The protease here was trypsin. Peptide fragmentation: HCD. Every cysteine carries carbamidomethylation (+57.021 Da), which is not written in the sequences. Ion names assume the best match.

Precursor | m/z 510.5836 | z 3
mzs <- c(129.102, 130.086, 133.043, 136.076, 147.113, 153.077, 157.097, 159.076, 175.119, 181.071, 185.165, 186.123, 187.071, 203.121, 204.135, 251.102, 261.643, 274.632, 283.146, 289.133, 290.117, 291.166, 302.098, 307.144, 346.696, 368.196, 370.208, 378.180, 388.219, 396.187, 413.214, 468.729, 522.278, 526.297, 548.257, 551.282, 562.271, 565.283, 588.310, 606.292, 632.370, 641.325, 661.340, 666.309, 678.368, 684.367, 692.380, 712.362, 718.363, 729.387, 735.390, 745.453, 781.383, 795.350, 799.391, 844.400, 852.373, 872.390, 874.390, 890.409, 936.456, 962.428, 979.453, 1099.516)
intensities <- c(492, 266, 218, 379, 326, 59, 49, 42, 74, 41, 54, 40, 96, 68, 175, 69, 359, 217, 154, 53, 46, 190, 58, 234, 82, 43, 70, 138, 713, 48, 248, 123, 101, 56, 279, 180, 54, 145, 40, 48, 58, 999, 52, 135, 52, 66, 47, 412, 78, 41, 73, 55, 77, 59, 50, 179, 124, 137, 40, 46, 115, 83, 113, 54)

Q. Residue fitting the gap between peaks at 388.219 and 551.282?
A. Measured gap 163.063 versus residue mass 163.063: a match to tyrosine (Y).

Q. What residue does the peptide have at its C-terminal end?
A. Residue: lysine (K).

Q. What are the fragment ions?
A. 147.113 y1 +K; 204.135 y2 +G; 291.166 y3 +S; 388.219 y4 +P; 551.282 y5 +Y; 666.309 y6 +D; 795.350 y7 +E; 852.373 y8 +G; 181.071 b1 +(carb)-H; 565.283 b4 +RLD; 283.146 b4++; 678.368 b5 +L; 735.390 b6 +G; 368.196 b6++; 979.453 b8 +ED; 129.102 y1-H2O; 130.086 y1-NH3; 186.123 y2-H2O; 370.208 y4-H2O; 548.257 b4-NH3; 274.632 b4-NH3++; 661.340 b5-NH3; 718.363 b6-NH3; 962.428 b8-NH3; 153.077 a1; 159.076 GE-CO internal; 187.071 GE internal; 302.098 GED internal; 136.076 imm. Y

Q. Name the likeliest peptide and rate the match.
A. (carb)-HRLDLGEDYPSGK
Confidence: 99%
Next best: none

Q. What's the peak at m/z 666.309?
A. m/z 666.309 represents y6, namely the last 6 residues (DYPSGK), charge 1+.